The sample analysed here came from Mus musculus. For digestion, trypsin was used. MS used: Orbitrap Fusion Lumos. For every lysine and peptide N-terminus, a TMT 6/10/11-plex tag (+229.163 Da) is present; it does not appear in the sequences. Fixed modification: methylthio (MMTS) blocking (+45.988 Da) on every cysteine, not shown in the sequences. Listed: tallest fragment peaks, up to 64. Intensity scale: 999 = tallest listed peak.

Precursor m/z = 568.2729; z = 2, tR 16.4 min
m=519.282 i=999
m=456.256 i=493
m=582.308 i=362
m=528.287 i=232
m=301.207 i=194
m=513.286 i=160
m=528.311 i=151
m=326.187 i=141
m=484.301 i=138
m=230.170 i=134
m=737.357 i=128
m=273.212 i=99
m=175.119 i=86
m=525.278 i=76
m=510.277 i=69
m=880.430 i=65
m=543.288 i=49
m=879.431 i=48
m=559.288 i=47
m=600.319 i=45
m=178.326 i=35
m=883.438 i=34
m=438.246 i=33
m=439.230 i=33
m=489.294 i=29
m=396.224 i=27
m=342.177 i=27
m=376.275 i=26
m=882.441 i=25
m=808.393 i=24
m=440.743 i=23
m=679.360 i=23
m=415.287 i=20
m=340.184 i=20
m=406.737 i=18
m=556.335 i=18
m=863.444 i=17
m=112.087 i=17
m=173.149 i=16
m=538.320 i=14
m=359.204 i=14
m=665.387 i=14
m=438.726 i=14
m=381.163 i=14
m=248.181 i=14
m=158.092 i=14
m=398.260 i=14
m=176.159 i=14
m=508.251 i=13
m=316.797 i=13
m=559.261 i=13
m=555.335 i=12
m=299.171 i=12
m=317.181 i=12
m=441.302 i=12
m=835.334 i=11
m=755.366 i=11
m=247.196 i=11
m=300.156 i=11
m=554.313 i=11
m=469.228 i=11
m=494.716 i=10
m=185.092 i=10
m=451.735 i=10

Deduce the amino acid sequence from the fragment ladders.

A precursor at m/z 568.2729 with charge 2+ means a neutral mass of 1134.531 Da.

y series | from C-terminus | start H2O + H+ (19.018):
y1 175.119: +156.101 = R
y3 359.204: +184.085 = maybe P + S; order not shown
y4 456.256: +97.052 = P
y ion 835.334: +379.078 = an unread stretch
Mass difference, last y ion to MH+: 300.20 = A with the terminal +229.16

b series read N-terminus first; origin at a proton (1.007):
b1 301.207: +300.200 = A with the terminal +229.16
b2 398.260: +97.053 = P
b3 513.286: +115.026 = D

Joining the ladders at b 513.286 and y 456.256: 167.00 = S(+79.97)

These steps get as far as APDS(ph)P(184.085 Da)R, leaving the gaps open.

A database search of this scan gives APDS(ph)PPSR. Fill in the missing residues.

Gap 184.085 -> PS (184.085)
Calculated mass 1134.527 Da; observed 1134.531 Da.

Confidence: 99%
Interpreted peaks:
  112.087 immonium R-NH3
  158.092 y1-NH3
  175.119 y1
  185.092 int PS
  230.170 intact tag
  273.212 a1
  301.207 b1
  342.177 y3-NH3
  359.204 y3
  398.260 b2
  438.246 y4-H2O
  439.230 y4-NH3
  456.256 y4
  513.286 b3
  519.282 p-H3PO4++
  525.278 y5-H3PO4
  559.261 p-H2O++
  582.308 b4-H3PO4
  679.360 b5-H3PO4
  737.357 y7-H3PO4
  835.334 y7
  863.444 b7-H3PO4